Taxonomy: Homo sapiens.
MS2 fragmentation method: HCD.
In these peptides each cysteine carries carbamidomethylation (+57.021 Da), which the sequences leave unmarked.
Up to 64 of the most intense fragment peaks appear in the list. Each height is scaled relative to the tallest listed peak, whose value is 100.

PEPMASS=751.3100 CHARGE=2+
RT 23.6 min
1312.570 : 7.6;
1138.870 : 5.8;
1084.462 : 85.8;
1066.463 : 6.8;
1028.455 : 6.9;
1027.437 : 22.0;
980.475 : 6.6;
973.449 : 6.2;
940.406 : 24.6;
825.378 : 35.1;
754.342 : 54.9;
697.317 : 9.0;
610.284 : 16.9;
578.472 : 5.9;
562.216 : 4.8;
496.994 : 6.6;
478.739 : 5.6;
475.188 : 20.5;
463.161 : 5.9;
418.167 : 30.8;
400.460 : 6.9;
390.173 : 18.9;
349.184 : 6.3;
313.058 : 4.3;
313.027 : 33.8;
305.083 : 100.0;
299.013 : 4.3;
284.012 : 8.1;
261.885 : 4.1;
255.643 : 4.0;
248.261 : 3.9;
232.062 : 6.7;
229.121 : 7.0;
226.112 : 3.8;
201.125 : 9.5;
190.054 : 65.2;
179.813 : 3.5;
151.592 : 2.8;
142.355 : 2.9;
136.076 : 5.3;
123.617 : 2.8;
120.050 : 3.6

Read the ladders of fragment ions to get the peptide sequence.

With a charge of 2+, the precursor at m/z 751.3100 amounts to 1500.605 Da as a neutral molecule.

Series: y; read from: C-terminus; start: water plus a proton (19.018):
y ion 349.184: +330.166 = unidentified residues
y ion 610.284: +261.100 = a gap that fits F + N (order open)
y ion 697.317: +87.033 = S
y ion 754.342: +57.025 = G
y ion 825.378: +71.036 = A
y ion 940.406: +115.028 = D
y ion 1027.437: +87.031 = S
y ion 1084.462: +57.025 = G
y ion 1312.570: +228.108 = a gap that fits D + L/I, or E + V, or M + P (order open)
Beyond the last y ion, up to the whole peptide (MH+): 189.04 = M(+15.99) with the terminal +42.01

The b series is read from the N-terminus and starts from a proton (1.007):
b1 190.054: +189.047 = M(+15.99) with the terminal +42.01
b2 305.083: +115.029 = D
b3 418.167: +113.084 = L/I
b4 475.188: +57.021 = G
b5 562.216: +87.028 = S

From these steps alone: (+42.01)-M(+15.99)DLGSDAGS[261.100 Da][330.166 Da]. L stands for leucine or isoleucine, which have the same mass.

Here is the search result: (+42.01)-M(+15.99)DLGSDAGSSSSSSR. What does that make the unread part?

261.100 Da is SSS, whose residues add up to 261.096.
330.166 Da is SSR, whose residues add up to 330.165.
Peptide mass: 1500.600 Da (calculated).

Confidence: 90%
Fragment ions: [(190.054, "b1"), (201.125, "DL-CO internal"), (229.121, "DL internal"), (305.083, "b2"), (349.184, "y3"), (390.173, "a3"), (418.167, "b3"), (475.188, "b4"), (562.216, "b5"), (610.284, "y6"), (697.317, "y7"), (754.342, "y8"), (825.378, "y9"), (940.406, "y10"), (1027.437, "y11"), (1084.462, "y12"), (1312.570, "y14")]